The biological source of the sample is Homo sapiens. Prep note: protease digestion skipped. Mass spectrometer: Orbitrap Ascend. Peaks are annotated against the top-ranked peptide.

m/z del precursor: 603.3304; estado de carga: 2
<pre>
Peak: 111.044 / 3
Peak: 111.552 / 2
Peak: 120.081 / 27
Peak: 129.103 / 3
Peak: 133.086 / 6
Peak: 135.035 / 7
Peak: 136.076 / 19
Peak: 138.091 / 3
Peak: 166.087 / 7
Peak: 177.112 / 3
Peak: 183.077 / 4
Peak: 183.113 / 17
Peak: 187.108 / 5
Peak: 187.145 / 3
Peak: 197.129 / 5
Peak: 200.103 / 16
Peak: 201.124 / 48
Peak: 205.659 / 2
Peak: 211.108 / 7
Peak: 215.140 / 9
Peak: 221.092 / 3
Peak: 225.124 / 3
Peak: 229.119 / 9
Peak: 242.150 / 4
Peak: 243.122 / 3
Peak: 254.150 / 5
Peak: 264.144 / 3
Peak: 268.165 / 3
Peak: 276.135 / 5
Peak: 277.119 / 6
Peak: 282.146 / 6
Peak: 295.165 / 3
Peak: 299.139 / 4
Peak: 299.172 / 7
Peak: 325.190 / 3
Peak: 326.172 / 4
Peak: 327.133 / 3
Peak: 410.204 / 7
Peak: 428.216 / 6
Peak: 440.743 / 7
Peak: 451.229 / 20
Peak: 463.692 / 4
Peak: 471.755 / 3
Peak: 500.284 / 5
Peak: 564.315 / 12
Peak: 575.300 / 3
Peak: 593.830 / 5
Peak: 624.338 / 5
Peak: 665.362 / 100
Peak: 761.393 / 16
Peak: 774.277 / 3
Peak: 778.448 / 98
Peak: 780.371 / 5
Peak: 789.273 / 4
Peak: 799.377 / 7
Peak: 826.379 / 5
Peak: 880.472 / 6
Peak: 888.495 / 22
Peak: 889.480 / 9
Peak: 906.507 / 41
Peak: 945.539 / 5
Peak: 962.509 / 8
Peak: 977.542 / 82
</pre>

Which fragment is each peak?
665.362 y5
778.448 y6
977.542 y8
201.124 a2
906.507 y7
120.081 imm(F)
888.495 y7-H2O
451.229 y3
200.103 internal AQ
564.315 y4
229.119 b2
215.140 internal IT
889.480 y7-NH3
166.087 y1
410.204 b4-H2O
299.172 internal VAQ
211.108 b2-H2O
282.146 b3-H2O
428.216 b4
277.119 y2-H2O
624.338 b6-H2O
197.129 internal IT-H2O
500.284 internal TLRE
242.150 internal QI
187.145 internal IT-CO

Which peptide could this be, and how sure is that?
EVAQITLREF (confidence 99%)